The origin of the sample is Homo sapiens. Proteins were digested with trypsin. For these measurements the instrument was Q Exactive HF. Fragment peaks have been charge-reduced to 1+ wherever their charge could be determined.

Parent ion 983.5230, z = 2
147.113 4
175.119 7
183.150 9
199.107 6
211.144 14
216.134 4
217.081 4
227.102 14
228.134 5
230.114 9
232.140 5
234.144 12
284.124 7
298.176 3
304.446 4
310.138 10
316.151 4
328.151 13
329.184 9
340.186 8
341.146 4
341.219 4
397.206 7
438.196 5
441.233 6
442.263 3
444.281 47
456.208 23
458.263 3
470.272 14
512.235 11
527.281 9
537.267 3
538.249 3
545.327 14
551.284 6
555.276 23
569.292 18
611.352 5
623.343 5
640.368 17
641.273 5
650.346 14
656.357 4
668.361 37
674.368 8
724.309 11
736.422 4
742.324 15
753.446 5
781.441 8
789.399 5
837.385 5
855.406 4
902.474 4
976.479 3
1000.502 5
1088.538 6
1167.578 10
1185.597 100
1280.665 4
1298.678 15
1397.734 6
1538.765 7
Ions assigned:
1185.597 y(11)
444.281 y(4)
668.361 b(6)
555.276 internal PETQV
456.208 internal PETQ
569.292 b(5)
640.368 a(6)
1298.678 y(12)
211.144 b(2)
545.327 y(5)
650.346 b(6)-H2O
227.102 internal PE
328.151 internal PET
234.144 y(2)
512.235 internal PGEID
310.138 internal PET-H2O
1167.578 y(11)-H2O
183.150 a(2)
329.184 internal TQV
230.114 internal TQ
674.368 y(6)
340.186 b(3)
781.441 b(7)
397.206 internal LPGE
284.124 internal PGE
1397.734 y(13)
199.107 internal TP
1088.538 y(10)
551.284 b(5)-H2O
441.233 b(4)
789.399 y(7)
641.273 internal PGEIDE
753.446 a(7)
228.134 internal QV
1280.665 y(12)-H2O
656.357 y(6)-H2O
341.219 internal QVL
147.113 y(1)
902.474 y(8)
216.134 y(2)-H2O
298.176 internal PLS
442.263 internal TQVL
Top candidate: LPETQVLPGEIDETPLSK (confident)
PTMs: none
Theoretical neutral mass: 1965.0306 Da
Precursor mass error: +0.4 ppm
Bonds covered: 14 of 17
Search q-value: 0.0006
From protein: Protein AHNAK2 (AHNAK2, Q8IVF2)
Residues: 5315-5332
Organism: Homo sapiens